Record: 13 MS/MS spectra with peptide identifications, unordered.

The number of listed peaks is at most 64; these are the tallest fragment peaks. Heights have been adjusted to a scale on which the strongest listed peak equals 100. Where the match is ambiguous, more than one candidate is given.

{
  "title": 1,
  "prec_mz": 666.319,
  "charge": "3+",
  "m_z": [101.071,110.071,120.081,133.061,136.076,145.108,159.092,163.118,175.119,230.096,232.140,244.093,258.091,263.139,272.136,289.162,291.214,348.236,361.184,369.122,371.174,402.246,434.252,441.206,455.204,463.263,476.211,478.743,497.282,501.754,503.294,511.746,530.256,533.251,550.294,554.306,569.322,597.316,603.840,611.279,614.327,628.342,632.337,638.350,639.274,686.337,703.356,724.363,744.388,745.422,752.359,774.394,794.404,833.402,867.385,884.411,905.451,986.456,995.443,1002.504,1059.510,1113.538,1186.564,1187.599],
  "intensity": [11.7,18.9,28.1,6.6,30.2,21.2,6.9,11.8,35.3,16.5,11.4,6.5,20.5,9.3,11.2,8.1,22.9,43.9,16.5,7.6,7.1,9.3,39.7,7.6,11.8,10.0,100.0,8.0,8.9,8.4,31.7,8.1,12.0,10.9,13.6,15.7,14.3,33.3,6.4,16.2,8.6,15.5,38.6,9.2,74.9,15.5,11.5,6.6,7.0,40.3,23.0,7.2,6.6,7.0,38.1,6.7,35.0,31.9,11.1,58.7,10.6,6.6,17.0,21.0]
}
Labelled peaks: 101.071 imm Q, 136.076 imm Y, 145.108 cleaved tag, 175.119 y1+, 230.096 int. PC[Carbamidomethyl]-CO, 244.093 int. DQ, 258.091 int. PC[Carbamidomethyl], 272.136 y2-NH3+, 289.162 y2+, 361.184 b2+, 371.174 int. PC[Carbamidomethyl]L, 402.246 y3+, 476.211 b3+, 501.754 y8++, 503.294 y4+, 611.279 a4+, 614.327 y5-H2O+, 632.337 y5+, 639.274 b4+, 724.363 a5+, 745.422 y6+, 752.359 b5+, 867.385 b6+, 905.451 y7+, 995.443 b7+, 1002.504 y8+, 1113.538 y9-NH3+
Assignment: [iTRAQ4plex]-TDDYLDQPC[Carbamidomethyl]LETINR
Probability: 99%
Formula: C81[13C]3H133N22[15N]O31S | Monoisotopic mass: 1995.9330 Da | Source protein: Rab GDP dissociation inhibitor alpha (Gdi1, P50396) | Residues: 194-208 | Precursor neutral mass: 1995.935 Da

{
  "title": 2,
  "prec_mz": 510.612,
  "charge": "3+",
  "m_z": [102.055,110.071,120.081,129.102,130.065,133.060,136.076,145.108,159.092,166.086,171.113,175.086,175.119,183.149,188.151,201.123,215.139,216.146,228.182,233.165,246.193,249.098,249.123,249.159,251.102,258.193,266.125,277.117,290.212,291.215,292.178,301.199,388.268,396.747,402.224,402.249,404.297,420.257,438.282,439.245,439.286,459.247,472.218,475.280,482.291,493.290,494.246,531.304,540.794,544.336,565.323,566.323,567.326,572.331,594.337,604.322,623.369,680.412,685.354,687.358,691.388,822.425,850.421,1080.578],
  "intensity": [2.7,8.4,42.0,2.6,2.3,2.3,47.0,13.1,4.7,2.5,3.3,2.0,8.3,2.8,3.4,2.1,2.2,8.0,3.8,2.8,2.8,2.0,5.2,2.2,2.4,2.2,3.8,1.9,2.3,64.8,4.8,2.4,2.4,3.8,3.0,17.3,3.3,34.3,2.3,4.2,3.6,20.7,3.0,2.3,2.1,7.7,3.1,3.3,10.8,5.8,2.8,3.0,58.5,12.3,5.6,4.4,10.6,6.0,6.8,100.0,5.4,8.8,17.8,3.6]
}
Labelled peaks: 102.055 imm E, 120.081 imm F, 136.076 imm Y, 145.108 cleaved tag, 159.092 imm W, 171.113 int. GL, 188.151 a1+, 216.146 b1+, 249.123 int. FE-CO, 277.117 int. FE, 291.215 y1+, 402.224 b2+, 402.249 y2-H2O+, 420.257 y2+, 459.247 b3+, 472.218 int. WGLD, 544.336 a4+, 567.326 y3+, 572.331 b4+, 680.412 y4+, 687.358 b5+, 822.425 a6+, 850.421 b6+
Assignment: [iTRAQ4plex]-AWGLDYLFEK[iTRAQ4plex]
Probability: 99%
Formula: C69[13C]6H108N14[15N]2O18 | Monoisotopic mass: 1528.8170 Da | Source protein: Thiopurine S-methyltransferase (Tpmt, O55060) | Residues: 224-233 | Precursor neutral mass: 1528.814 Da

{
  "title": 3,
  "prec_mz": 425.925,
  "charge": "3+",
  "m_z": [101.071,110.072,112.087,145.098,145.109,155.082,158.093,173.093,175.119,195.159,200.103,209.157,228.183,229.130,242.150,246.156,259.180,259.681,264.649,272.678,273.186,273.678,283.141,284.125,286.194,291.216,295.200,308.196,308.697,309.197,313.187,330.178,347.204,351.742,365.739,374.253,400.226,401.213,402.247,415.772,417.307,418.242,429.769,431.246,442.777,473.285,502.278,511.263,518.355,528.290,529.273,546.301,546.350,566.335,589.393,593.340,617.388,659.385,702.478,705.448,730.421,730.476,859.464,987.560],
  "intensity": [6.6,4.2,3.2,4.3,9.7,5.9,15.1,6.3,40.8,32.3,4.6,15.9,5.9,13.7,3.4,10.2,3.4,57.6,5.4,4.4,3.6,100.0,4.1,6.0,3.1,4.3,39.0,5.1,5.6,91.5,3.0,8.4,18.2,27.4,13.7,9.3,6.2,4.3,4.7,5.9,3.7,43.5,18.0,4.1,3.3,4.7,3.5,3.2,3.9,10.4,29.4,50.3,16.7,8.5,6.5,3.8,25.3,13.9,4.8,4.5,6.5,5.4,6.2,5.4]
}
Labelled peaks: 101.071 imm Q, 112.087 imm R-NH3, 145.098 int. AT-CO, 145.109 cleaved tag, 155.082 int. AT-H2O, 158.093 y1-NH3+, 173.093 int. AT, 175.119 y1+, 200.103 int. QA, 209.157 b1++, 229.130 y2-NH3+, 242.150 int. IQ, 246.156 y2+, 264.649 y5-H2O++, 273.678 b2++, 309.197 b3++, 313.187 int. AIQ, 330.178 y3-NH3+, 347.204 y3+, 365.739 b4++, 400.226 y4-H2O+, 401.213 y4-NH3+, 417.307 b1+, 418.242 y4+, 429.769 b5++, 518.355 a2+, 528.290 y5-H2O+, 529.273 y5-NH3+, 546.301 y5+, 546.350 b2+, 589.393 a3+, 617.388 b3+, 659.385 y6+, 702.478 a4+, 730.421 y7+, 730.476 b4+, 859.464 y8+
Assignment: [iTRAQ4plex]-K[iTRAQ4plex]EAIQATAR
Probability: 99%
Formula: C49[13C]6H98N16[15N]2O16 | Monoisotopic mass: 1274.7550 Da | Precursor neutral mass: 1274.753 Da

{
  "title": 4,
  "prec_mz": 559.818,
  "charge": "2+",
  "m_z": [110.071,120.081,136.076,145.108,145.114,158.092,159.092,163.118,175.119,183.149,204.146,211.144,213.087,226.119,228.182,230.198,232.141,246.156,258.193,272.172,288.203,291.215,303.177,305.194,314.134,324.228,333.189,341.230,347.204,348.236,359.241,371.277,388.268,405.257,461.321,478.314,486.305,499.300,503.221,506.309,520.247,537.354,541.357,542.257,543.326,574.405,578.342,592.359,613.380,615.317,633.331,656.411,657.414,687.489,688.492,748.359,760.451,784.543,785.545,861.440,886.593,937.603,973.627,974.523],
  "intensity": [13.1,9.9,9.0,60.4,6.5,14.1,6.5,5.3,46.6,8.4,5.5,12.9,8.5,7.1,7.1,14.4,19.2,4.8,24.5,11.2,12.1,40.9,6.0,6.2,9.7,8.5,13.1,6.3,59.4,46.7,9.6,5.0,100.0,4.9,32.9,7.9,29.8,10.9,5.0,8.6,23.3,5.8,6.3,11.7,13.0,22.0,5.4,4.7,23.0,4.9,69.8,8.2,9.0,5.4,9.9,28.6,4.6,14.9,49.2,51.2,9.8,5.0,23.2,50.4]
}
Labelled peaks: 145.108 cleaved tag, 158.092 y1-NH3+, 175.119 y1+, 230.198 a1+, 232.141 y2+, 258.193 b1+, 371.277 b2+, 486.305 b3+, 503.221 y6-NH3+, 520.247 y6+, 615.317 y7-H2O+, 633.331 y7+, 656.411 b5+, 748.359 y8+, 861.440 y9+
Assignment: [iTRAQ4plex]-ILDLGSGSGR
Probability: 99%
Formula: C44[13C]3H83N14[15N]O16 | Monoisotopic mass: 1117.6213 Da | Source protein: Arsenite methyltransferase (As3mt, Q91WU5) | Residues: 75-84 | Precursor neutral mass: 1117.621 Da

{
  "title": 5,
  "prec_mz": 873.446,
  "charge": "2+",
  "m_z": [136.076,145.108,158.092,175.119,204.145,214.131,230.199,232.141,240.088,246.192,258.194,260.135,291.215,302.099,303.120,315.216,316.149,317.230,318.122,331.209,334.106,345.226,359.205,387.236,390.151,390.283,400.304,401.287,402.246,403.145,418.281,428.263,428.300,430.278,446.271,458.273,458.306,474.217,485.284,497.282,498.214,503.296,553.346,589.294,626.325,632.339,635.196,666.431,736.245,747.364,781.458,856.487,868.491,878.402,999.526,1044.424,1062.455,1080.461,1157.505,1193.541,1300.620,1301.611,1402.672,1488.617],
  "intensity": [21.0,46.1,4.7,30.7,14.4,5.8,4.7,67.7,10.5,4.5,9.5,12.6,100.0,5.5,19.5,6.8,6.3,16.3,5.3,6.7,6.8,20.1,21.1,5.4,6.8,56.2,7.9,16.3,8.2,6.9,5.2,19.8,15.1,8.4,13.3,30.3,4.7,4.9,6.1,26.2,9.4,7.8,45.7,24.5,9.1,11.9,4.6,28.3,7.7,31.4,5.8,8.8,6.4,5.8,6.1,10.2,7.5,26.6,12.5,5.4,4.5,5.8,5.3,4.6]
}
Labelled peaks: 136.076 imm Y, 145.108 cleaved tag, 204.145 a1+, 232.141 b1+, 291.215 y1+, 302.099 int. GED, 316.149 int. SDI, 317.230 a2+, 334.106 int. DMS, 345.226 b2+, 390.283 y2+, 403.145 int. TGED, 418.281 a3+, 428.263 b3-H2O+, 446.271 b3+, 485.284 b4-H2O+, 503.296 b4+, 553.346 y3+, 632.339 b5+, 666.431 y4+, 747.364 b6+, 781.458 y5+, 868.491 y6+, 878.402 b7+, 999.526 y7+, 1062.455 b9-H2O+, 1080.461 b9+, 1193.541 b10+, 1300.620 y10+
Assignment: [iTRAQ4plex]-SITGEDMSDIYVK[iTRAQ4plex]
Probability: 99%
Formula: C70[13C]6H124N16[15N]2O26S | Monoisotopic mass: 1744.8797 Da | Source protein: Myoferlin (Myof, Q69ZN7) | Residues: 1793-1805 | Precursor neutral mass: 1744.877 Da

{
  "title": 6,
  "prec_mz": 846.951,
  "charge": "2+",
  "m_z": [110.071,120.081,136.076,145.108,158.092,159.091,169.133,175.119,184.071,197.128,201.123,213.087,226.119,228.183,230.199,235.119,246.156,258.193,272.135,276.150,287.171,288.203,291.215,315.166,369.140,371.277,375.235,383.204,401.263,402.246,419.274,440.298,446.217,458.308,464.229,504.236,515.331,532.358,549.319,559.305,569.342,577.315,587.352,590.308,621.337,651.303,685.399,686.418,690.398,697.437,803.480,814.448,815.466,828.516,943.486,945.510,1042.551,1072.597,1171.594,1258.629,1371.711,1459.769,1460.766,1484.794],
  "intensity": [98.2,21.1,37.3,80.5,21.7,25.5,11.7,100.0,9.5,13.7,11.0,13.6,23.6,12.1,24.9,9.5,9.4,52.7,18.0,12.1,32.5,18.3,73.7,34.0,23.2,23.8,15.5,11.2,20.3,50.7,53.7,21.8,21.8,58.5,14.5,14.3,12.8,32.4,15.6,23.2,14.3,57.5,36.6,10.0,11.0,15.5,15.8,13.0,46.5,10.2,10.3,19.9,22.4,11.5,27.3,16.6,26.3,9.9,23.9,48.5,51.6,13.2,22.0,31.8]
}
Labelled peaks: 145.108 cleaved tag, 158.092 y1-NH3+, 175.119 y1+, 230.199 a1+, 258.193 b1+, 288.203 y2+, 371.277 b2+, 375.235 y3+, 440.298 b3-H2O+, 458.308 b3+, 569.342 b4-H2O+, 587.352 b4+, 685.399 y6-CH4SO+, 686.418 b5+, 815.466 b6+, 943.486 y8-CH4SO+, 1042.551 y9-CH4SO+, 1171.594 y10-CH4SO+, 1258.629 y11-CH4SO+, 1371.711 y12-CH4SO+
Assignment: [iTRAQ4plex]-LLSEVEELNM[Oxidation]SLR
Probability: 99%
Formula: C69[13C]3H125N18[15N]O25S | Monoisotopic mass: 1691.8886 Da | Source protein: Tektin-4 (Tekt4, Q149S1) | Residues: 377-389 | Precursor neutral mass: 1691.887 Da

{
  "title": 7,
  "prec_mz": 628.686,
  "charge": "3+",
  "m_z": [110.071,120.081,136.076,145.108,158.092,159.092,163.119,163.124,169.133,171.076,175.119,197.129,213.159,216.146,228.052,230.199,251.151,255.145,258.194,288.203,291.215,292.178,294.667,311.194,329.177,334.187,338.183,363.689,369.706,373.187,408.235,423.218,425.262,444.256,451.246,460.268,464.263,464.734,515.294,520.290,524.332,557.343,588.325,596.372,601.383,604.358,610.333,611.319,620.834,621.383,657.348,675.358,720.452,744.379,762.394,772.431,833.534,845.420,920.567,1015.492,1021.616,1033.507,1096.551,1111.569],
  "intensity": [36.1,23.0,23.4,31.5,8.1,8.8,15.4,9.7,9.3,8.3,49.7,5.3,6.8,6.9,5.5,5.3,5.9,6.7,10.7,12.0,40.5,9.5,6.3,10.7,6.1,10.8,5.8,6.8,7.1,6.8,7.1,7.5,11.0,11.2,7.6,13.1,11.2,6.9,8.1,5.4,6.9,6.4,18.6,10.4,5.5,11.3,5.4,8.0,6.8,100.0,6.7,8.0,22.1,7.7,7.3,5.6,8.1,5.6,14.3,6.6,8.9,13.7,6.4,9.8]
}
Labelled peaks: 110.071 imm H, 120.081 imm F, 145.108 cleaved tag, 158.092 y1-NH3+, 169.133 int. VP-CO, 175.119 y1+, 197.129 int. VP, 213.159 int. LV, 216.146 b1+, 251.151 int. HL, 288.203 y2+, 311.194 y5++, 334.187 int. PVH, 373.187 int. PFQ, 408.235 y3-NH3+, 425.262 y3+, 460.268 b3+, 524.332 y4+, 588.325 b4+, 604.358 y5-NH3+, 621.383 y5+, 657.348 b5-H2O+, 675.358 b5+, 720.452 y6+, 744.379 b6-H2O+, 762.394 b6+, 833.534 y7+, 845.420 b7-H2O+, 920.567 y8+, 1021.616 y9+, 1033.507 b9-H2O+
Assignment: [iTRAQ4plex]-APFQSSTTSLVPVHLR
Probability: 99%
Formula: C82[13C]3H138N23[15N]O24 | Monoisotopic mass: 1883.0387 Da | Source protein: Protein MENT (Ment, Q569E4) | Residues: 287-302 | Precursor neutral mass: 1883.036 Da

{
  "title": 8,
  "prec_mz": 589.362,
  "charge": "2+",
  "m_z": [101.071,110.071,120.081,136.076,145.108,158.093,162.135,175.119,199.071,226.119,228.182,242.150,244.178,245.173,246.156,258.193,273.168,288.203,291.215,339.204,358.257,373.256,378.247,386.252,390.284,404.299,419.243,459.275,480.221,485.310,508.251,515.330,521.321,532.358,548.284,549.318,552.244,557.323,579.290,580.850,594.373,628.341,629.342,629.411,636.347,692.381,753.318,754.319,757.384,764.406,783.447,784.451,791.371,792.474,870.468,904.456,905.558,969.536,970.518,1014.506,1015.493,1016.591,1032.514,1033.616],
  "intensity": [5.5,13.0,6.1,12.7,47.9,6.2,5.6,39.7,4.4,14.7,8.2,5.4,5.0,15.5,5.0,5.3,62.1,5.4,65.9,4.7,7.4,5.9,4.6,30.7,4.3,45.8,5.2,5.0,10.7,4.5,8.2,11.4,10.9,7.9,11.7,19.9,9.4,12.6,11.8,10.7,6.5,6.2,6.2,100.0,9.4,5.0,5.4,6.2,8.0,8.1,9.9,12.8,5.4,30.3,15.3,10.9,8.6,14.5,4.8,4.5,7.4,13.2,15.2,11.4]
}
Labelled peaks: 101.071 imm Q, 136.076 imm Y, 145.108 cleaved tag, 226.119 int. PQ, 242.150 int. QL, 245.173 a1+, 273.168 b1+, 291.215 y1+, 339.204 int. PQL, 358.257 a2+, 386.252 b2+, 404.299 y2+, 515.330 y3-NH3+, 521.321 a3+, 532.358 y3+, 549.318 b3+, 580.850 prec-NH3++, 629.342 b4-NH3+, 629.411 y4+, 792.474 y5+, 905.558 y6+
Assignment: [iTRAQ4plex]-QIYPQLK[iTRAQ4plex]
Probability: 99%
Formula: C50[13C]6H92N12[15N]2O13 | Monoisotopic mass: 1176.7110 Da | Source protein: 3-hydroxyisobutyryl-CoA hydrolase, mitochondrial (Hibch, Q8QZS1) | Residues: 66-72 | Precursor neutral mass: 1176.709 Da

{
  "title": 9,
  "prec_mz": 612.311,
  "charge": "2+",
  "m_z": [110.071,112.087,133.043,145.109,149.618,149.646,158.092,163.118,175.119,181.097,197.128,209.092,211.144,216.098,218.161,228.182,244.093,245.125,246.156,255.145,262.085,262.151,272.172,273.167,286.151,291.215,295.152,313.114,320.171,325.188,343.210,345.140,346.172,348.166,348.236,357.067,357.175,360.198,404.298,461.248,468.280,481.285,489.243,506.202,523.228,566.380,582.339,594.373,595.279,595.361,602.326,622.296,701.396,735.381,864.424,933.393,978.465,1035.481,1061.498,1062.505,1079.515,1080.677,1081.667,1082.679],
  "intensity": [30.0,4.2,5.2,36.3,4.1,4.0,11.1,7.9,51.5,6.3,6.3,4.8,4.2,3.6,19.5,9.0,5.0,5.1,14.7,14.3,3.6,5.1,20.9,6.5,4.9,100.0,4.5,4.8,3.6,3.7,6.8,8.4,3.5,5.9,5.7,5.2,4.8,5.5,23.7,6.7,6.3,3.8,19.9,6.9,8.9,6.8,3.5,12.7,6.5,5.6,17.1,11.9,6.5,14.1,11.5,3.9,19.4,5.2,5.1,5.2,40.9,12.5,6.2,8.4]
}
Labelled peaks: 112.087 imm R-NH3, 133.043 imm C(cam), 145.109 cleaved tag, 158.092 y1-NH3+, 175.119 y1+, 218.161 a1+, 245.125 y2-NH3+, 246.156 b1+, 262.151 y2+, 346.172 y3-NH3+, 357.175 int. NEL, 360.198 b2+, 461.248 a3+, 489.243 b3+, 506.202 y4-NH3+, 523.228 y4+, 602.326 b4+, 622.296 y5+, 701.396 b5+, 735.381 y6+, 864.424 y7+, 978.465 y8+
Assignment: [iTRAQ4plex]-TNELVC[Carbamidomethyl]TSR
Probability: 99%
Formula: C46[13C]3H86N15[15N]O18S | Monoisotopic mass: 1222.6098 Da | Source protein: Golgin subfamily A member 4 (Golga4, Q91VW5) | Residues: 1247-1255 | Precursor neutral mass: 1222.607 Da

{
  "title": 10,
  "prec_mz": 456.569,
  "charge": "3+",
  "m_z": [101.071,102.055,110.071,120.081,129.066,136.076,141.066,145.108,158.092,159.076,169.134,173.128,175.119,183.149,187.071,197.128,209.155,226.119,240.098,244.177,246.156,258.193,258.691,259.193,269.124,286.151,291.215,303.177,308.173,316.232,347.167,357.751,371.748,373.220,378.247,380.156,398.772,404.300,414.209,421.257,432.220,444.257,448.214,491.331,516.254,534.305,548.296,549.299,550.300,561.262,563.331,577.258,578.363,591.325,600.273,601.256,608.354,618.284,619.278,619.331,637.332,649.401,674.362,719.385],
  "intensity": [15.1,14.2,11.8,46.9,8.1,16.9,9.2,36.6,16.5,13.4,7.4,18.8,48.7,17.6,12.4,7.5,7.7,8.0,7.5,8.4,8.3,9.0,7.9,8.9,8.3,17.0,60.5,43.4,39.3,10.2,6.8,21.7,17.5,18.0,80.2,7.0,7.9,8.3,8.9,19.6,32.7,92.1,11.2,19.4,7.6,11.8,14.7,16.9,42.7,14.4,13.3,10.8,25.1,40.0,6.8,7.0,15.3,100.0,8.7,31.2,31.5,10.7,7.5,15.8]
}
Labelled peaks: 101.071 imm Q, 102.055 imm E, 136.076 imm Y, 145.108 cleaved tag, 158.092 y1-NH3+, 175.119 y1+, 286.151 y2-NH3+, 303.177 y2+, 308.173 b1+, 414.209 y3-H2O+, 421.257 b2+, 432.220 y3+, 550.300 b3+, 561.262 y4+, 600.273 y5-H2O+, 601.256 y5-NH3+, 618.284 y5+, 637.332 b4+
Assignment: [iTRAQ4plex]-YLESLGEEQR
Probability: 99%
Formula: C56[13C]3H94N15[15N]O21 | Monoisotopic mass: 1366.6850 Da | Source protein: Nucleobindin-1 (Nucb1, Q02819) | Residues: 189-198 | Precursor neutral mass: 1366.685 Da

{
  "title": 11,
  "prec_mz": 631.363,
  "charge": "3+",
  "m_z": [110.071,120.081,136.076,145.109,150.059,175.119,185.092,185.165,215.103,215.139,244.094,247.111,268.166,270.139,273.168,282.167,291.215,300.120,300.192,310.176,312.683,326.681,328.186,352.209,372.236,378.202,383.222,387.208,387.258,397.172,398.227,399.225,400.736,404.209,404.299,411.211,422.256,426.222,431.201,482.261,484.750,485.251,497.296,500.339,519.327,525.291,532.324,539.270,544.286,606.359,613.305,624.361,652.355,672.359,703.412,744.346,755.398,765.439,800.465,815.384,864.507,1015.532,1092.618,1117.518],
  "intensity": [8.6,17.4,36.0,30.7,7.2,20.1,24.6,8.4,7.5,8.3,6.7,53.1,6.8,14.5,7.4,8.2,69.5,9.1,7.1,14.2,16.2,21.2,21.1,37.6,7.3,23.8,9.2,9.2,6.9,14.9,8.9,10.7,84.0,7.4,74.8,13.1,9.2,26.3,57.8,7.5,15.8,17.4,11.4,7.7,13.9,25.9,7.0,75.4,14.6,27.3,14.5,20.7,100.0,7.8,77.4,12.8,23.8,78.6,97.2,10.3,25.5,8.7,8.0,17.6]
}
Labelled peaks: 110.071 imm H, 145.109 cleaved tag, 185.092 int. PS, 270.139 b3++, 282.167 b1+, 291.215 y1+, 300.120 int. PSD, 326.681 b4++, 328.186 int. VLD, 352.209 y5++, 383.222 b5++, 397.172 int. DPPS, 400.736 y6++, 404.299 y2+, 411.211 b2+, 519.327 y3+, 539.270 b3+, 606.359 y4+, 624.361 a4+, 652.355 b4+, 703.412 y5+, 765.439 b5+, 800.465 y6+, 864.507 b6+, 1092.618 b8+
Assignment: [iTRAQ4plex]-HEQILVLDPPSDLK[iTRAQ4plex]
Probability: 99%
Formula: C80[13C]6H142N20[15N]2O25 | Monoisotopic mass: 1891.0658 Da | Source protein: Vesicle-associated membrane protein-associated protein A (Vapa, Q9WV55) | Residues: 11-24 | Precursor neutral mass: 1891.067 Da

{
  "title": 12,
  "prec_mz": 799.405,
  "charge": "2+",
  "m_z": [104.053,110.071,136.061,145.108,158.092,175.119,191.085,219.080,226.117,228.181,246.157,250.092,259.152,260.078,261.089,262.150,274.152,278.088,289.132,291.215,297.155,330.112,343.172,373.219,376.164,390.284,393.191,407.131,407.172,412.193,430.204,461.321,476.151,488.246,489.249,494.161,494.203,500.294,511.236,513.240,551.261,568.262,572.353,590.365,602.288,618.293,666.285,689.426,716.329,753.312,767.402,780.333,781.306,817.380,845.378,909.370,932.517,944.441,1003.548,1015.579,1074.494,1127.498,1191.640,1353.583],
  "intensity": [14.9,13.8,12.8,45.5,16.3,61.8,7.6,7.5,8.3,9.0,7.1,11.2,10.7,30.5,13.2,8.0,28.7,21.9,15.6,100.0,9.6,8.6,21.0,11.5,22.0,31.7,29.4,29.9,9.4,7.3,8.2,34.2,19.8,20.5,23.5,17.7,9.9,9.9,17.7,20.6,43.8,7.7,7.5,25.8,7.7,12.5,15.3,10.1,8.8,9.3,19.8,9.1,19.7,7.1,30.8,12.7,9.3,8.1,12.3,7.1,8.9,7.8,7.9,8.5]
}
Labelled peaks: 104.053 imm M, 145.108 cleaved tag, 291.215 y1+, 343.172 b2-CH4SO+, 390.284 y2+, 407.172 b2+, 430.204 b3-CH4SO+, 461.321 y3+, 494.203 b3+, 572.353 y4-H2O+, 590.365 y4+, 602.288 b5-CH4SO+, 666.285 b5+, 689.426 y5+, 716.329 b6-CH4SO+, 767.402 prec-CH4SO++, 780.333 b6+, 845.378 b7-CH4SO+, 909.370 b7+, 932.517 y7+, 944.441 b8-CH4SO+, 1003.548 y8+, 1191.640 y10+
Assignment: [iTRAQ4plex]-M[Oxidation]DSTANEVEAVK[iTRAQ4plex]
Probability: 99%
Formula: C60[13C]6H112N16[15N]2O25S | Monoisotopic mass: 1596.7909 Da | Source protein: Protein disulfide-isomerase (P4hb, P09103) | Residues: 427-438 | Precursor neutral mass: 1596.795 Da

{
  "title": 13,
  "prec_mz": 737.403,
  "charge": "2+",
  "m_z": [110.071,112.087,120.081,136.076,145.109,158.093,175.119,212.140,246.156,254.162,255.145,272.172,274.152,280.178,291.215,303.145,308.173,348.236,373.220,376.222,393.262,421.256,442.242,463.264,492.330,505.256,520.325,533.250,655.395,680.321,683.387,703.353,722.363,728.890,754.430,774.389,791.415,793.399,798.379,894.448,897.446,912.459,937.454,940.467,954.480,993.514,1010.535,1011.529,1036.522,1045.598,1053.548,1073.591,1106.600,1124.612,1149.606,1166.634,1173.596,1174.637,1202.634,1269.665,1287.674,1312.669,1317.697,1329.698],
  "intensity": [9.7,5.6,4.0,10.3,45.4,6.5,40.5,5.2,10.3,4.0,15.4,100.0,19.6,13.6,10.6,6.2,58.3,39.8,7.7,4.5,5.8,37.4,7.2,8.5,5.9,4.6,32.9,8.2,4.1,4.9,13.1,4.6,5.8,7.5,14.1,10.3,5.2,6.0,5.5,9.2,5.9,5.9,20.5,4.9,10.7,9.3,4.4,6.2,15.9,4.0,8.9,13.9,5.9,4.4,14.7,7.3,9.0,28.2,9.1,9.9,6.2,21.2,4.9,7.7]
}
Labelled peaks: 112.087 imm R-NH3, 136.076 imm Y, 145.109 cleaved tag, 158.093 y1-NH3+, 175.119 y1+, 254.162 y2-H2O+, 255.145 y2-NH3+, 272.172 y2+, 280.178 a1+, 308.173 b1+, 376.222 int. IVY, 393.262 a2+, 421.256 b2+, 492.330 a3+, 520.325 b3+, 655.395 a4+, 683.387 b4+, 703.353 y5-NH3+, 728.890 prec-NH3++, 754.430 b5+, 774.389 y6-NH3+, 791.415 y6+, 937.454 y7-NH3+, 954.480 y7+, 1036.522 y8-NH3+, 1045.598 a7+, 1053.548 y8+, 1073.591 b7+, 1149.606 y9-NH3+, 1166.634 y9+, 1174.637 a8+, 1202.634 b8+
Assignment: [iTRAQ4plex]-YIVYAYREPR
Probability: 99%
Formula: C67[13C]3H104N17[15N]O17 | Monoisotopic mass: 1472.7898 Da | Source protein: Zona pellucida-binding protein 1 (Zpbp, Q62522) | Residues: 158-167 | Precursor neutral mass: 1472.791 Da

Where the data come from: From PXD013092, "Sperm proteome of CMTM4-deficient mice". Species: Mus musculus. Recorded for this sample: material: sperm; itraq mix: Cmtm4 knockout and wild type. Proteolysis was carried out with trypsin. Spectra were acquired on Q Exactive.